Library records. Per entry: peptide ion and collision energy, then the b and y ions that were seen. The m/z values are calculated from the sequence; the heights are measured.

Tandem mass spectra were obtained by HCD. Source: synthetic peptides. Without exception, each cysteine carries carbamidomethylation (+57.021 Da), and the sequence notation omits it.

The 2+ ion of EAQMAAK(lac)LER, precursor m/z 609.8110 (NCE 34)
175.119 17 y1
201.087 6 b2
304.162 13 y2
329.146 19 b3
344.703 2 y5^2
380.222 2 y6^2
417.246 23 y3
445.742 1 y7^2
460.186 2 b4
531.223 1 b5
602.260 1 b6
617.362 31 y4
688.399 72 y5
759.436 100 y6
890.476 82 y7
1018.535 18 y8
1089.572 2 y9

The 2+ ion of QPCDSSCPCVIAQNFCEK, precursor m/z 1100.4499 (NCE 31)
147.113 71 y1
226.119 31 b2
386.149 7 b3
436.186 48 y3
583.254 48 y4
675.240 11 b6
683.318 7 y11^2
697.297 40 y5
763.333 26 y12^2
825.356 38 y6
835.271 22 b7
850.365 5 y14^2
896.393 100 y7
1009.477 72 y8
1092.354 12 b9
1108.546 21 y9
1191.423 7 b10
1304.507 6 b11
1365.629 80 y11
1503.603 3 b13
1525.660 10 y12
1612.692 4 y13
1814.751 5 y15

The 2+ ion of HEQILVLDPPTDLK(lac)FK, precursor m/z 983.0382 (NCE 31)
147.113 14 y1
267.109 34 b2
294.181 13 y2
395.167 25 b3
494.297 14 y3
508.251 34 b4
607.381 14 y4
621.336 28 b5
622.338 13 b11^2
672.874 1 y11^2
679.851 1 b12^2
720.404 31 b6
722.408 3 y5
729.416 1 y12^2
785.958 1 y13^2
823.456 2 y6
833.488 9 b7
836.451 3 b14^2
920.509 5 y7
948.515 34 b8
1017.562 100 y8
1132.589 11 y9
1245.672 7 y10
1344.741 5 y11
1358.695 1 b12
1457.825 4 y12
1471.779 1 b13
1570.909 1 y13
1671.895 1 b14
1698.968 1 y14
1828.010 1 y15